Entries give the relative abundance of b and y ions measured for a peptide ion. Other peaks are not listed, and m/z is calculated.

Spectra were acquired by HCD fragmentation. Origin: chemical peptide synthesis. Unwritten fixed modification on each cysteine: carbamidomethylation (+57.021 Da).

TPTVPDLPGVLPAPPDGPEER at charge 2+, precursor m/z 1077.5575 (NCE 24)
175.119 <7> y1,
199.108 <10> b2,
300.155 <19> b3,
304.162 <4> y2,
399.224 <100> b4,
496.277 <2> b5,
530.257 <3> y4,
587.278 <73> y5,
589.296 <3> y11^2+,
611.304 <16> b6,
702.305 <2> y6,
715.867 <18> y14^2+,
724.388 <68> b7,
772.409 <6> y15^2+,
799.358 <5> y7,
821.440 <3> b8,
878.449 <81> y17^2+,
878.462 <81> b9,
896.411 <64> y8,
927.983 <10> y18^2+,
967.448 <4> y9,
977.530 <26> b10,
1027.034 <6> y20^2+,
1064.501 <98> y10,
1090.614 <37> b11,
1177.585 <39> y11,
1187.667 <1> b12,
1258.704 <25> b13,
1276.653 <3> y12,
1333.675 <6> y13,
1355.757 <2> b14,
1430.727 <95> y14,
1543.812 <12> y15,
1567.837 <10> b16,
1658.838 <3> y16,
1755.891 <100> y17,
1956.007 <2> y19,
1979.996 <1> b20

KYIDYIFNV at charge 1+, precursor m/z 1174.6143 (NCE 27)
405.250 <8> b3,
520.277 <22> b4,
655.345 <15> y5,
683.340 <40> b5,
796.424 <100> b6,
943.492 <47> b7,
1057.535 <28> b8

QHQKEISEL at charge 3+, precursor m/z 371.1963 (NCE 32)
132.102 <100> y1,
266.125 <25> b2,
359.703 <18> y6^2+,
394.183 <28> b3,
522.278 <4> b4,
651.321 <6> b5,
764.405 <4> b6

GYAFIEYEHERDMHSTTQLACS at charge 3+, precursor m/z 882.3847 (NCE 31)
106.050 <4> y1,
221.092 <52> b2,
266.081 <100> y2,
292.129 <59> b3,
337.118 <9> y3,
439.198 <16> b4,
620.269 <5> b10^2+,
889.883 <7> b14^2+,
983.923 <9> b16^2+,
1034.447 <8> b17^2+,
1098.476 <61> b18^2+,
1103.978 <9> y18^2+,
1155.018 <29> b19^2+,
1190.537 <41> b20^2+

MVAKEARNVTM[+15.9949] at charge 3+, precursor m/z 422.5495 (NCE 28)
166.053 <100> y1,
231.116 <44> b2,
267.101 <27> y2,
302.153 <7> b3,
366.169 <1> y3,
393.718 <3> b7^2+,
430.248 <1> b4,
450.740 <19> b8^2+,
480.212 <1> y4,
482.748 <15> y8^2+,
500.274 <24> b9^2+,
518.266 <41> y9^2+,
550.798 <19> b10^2+,
559.291 <8> b5,
567.800 <27> y10^2+,
636.313 <1> y5,
707.350 <4> y6,
836.393 <10> y7,
900.472 <2> b8,
964.488 <2> y8,
999.540 <1> b9

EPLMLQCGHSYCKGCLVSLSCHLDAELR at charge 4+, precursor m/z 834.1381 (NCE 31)
175.119 <64> y1,
227.103 <26> b2,
288.203 <92> y2,
427.230 <27> y7^2+,
488.283 <59> y4,
507.245 <21> y8^2+,
558.276 <14> y14^3+,
603.310 <65> y5,
607.303 <18> y10^2+,
650.819 <34> y11^2+,
673.325 <39> y17^3+,
712.370 <15> b6,
716.394 <83> y6,
756.896 <21> y13^2+,
821.384 <33> y21^3+,
836.911 <90> y14^2+,
853.453 <48> y7,
865.422 <19> y15^2+,
874.728 <27> y22^3+,
917.414 <24> y23^3+,
929.469 <18> y16^2+,
955.108 <48> y24^3+,
998.789 <30> y25^3+,
1009.484 <25> y17^2+,
1013.483 <45> y8,
1066.481 <22> b9,
1100.515 <100> y9,
1134.532 <26> y19^2+,
1213.599 <36> y10,
1300.631 <57> y11,
1311.588 <16> y22^2+,
1399.700 <26> y12

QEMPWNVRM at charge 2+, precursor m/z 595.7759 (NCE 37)
150.058 <4> y1,
258.108 <19> b2,
306.159 <6> y2,
389.149 <5> b3,
401.705 <15> y6^2+,
405.228 <5> y3,
519.271 <20> y4,
521.250 <3> b8^2+,
705.350 <30> y5,
802.403 <100> y6,
933.443 <29> y7,
1062.486 <6> y8

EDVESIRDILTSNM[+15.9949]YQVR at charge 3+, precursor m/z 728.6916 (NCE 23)
175.119 <46> y1,
245.077 <48> b2,
274.187 <25> y2,
344.145 <24> b3,
356.676 <6> y5^2+,
402.246 <27> y3,
413.697 <20> y6^2+,
457.213 <57> y7^2+,
472.720 <14> b8^2+,
473.188 <8> b4,
507.737 <86> y8^2+,
529.262 <36> b9^2+,
560.220 <6> b5,
564.279 <30> y9^2+,
565.309 <70> y4,
585.804 <29> b10^2+,
620.821 <5> y10^2+,
636.328 <33> b11^2+,
712.345 <41> y5,
756.385 <25> y12^2+,
810.383 <28> b14^2+,
812.927 <13> y13^2+,
826.388 <59> y6,
856.443 <63> y14^2+,
913.420 <91> y7,
920.965 <75> y15^2+,
944.432 <20> b8,
955.944 <11> b16^2+,
970.499 <50> y16^2+,
1005.478 <9> b17^2+,
1014.467 <100> y8,
1057.516 <48> b9,
1127.551 <20> y9,
1170.600 <35> b10,
1271.648 <14> b11

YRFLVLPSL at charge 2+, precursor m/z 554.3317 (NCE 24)
132.102 <3> y1,
219.134 <3> y2,
290.666 <1> b4^2+,
316.187 <70> y3,
320.172 <1> b2,
340.200 <1> b5^2+,
396.742 <2> b6^2+,
429.271 <11> y4,
445.268 <5> b7^2+,
488.784 <2> b8^2+,
580.324 <2> b4,
679.393 <18> b5,
788.492 <1> y7,
792.477 <100> b6,
976.561 <6> b8

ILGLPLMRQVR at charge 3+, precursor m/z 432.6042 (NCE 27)
175.119 <2> y1,
227.175 <4> b2,
274.187 <1> y2,
284.197 <1> b3,
345.197 <1> y5^2+,
401.739 <1> y6^2+,
402.246 <1> y3,
450.266 <9> y7^2+,
506.808 <2> y8^2+,
535.319 <100> y9^2+,
558.347 <1> y4,
591.861 <45> y10^2+,
689.388 <1> y5,
802.472 <1> y6,
899.524 <1> y7

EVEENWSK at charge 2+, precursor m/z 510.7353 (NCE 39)
147.113 <42> y1,
229.118 <16> b2,
234.145 <100> y2,
420.224 <54> y3,
534.267 <44> y4,
663.310 <31> y5,
792.352 <47> y6

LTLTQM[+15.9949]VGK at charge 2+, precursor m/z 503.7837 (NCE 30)
147.113 <19> y1,
204.134 <18> y2,
215.139 <75> b2,
303.203 <12> y3,
340.176 <6> y6^2+,
396.718 <20> y7^2+,
429.271 <2> b4,
447.242 <6> y8^2+,
450.238 <14> y4,
578.297 <26> y5,
679.344 <88> y6,
704.365 <1> b6,
792.428 <100> y7,
893.476 <44> y8

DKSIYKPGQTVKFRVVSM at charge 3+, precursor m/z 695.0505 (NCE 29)
150.058 <13> y1,
237.090 <8> y2,
244.129 <38> b2,
331.161 <16> b3,
433.749 <4> y7^2+,
444.245 <10> b4,
445.243 <1> b8^2+,
483.284 <3> y8^2+,
533.807 <2> y9^2+,
591.328 <4> y5,
607.309 <5> b5,
609.330 <2> b11^2+,
626.348 <3> y11^2+,
673.377 <4> b12^2+,
674.874 <62> y12^2+,
735.404 <5> b6,
738.397 <15> y6,
738.921 <30> y13^2+,
820.453 <52> y14^2+,
866.492 <18> y7,
876.995 <26> y15^2+,
920.511 <100> y16^2+,
924.031 <3> b16^2+,
965.560 <6> y8,
967.547 <3> b17^2+,
1066.608 <5> y9,
1251.688 <1> y11,
1348.741 <15> y12